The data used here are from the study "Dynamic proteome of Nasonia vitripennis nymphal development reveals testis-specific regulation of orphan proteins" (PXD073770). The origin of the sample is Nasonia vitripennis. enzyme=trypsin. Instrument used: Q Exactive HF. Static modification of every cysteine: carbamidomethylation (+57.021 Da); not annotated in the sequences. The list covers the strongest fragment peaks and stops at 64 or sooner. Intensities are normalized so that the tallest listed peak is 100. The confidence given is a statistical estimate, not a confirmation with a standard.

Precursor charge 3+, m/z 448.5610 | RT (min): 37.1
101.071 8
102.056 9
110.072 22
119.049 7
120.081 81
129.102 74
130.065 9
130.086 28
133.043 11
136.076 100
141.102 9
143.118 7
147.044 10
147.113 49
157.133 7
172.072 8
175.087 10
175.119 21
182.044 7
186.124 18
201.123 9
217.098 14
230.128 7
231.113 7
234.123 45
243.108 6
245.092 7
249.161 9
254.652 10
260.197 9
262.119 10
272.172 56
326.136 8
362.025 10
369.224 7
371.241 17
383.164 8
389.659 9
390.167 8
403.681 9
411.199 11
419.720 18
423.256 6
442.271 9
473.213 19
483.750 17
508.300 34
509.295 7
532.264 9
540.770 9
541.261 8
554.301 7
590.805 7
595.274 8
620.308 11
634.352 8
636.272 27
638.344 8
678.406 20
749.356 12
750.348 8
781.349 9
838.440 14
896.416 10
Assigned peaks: 136.076: Y immonium, 120.081: F immonium, 129.102: y1-H2O, 147.113: y1, 130.086: y1-NH3, 749.356: y6, 620.308: y5, 133.043: C(cam) immonium, 896.416: y7, 102.056: E immonium, 590.805: y10²⁺
ID: YGKVFECDVVK
ID confidence: 99%
Other contenders: nothing close
PTMs: only the fixed ones
Formula: C61H94N14O18S
Calculated mass: 1342.6591 Da
Precursor mass error: +1.5 ppm
Share of listed intensity explained: 37%
Backbone bonds with an ion: 5 of 10
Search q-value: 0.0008
Probably co-isolated: NFNGACGIHVPR, 3+, precursor 447.89. Ions: 175.119: y1, 262.119: b2, 272.172: y2, 371.241: y3, 508.300: y4, 678.406: y6, 838.440: y7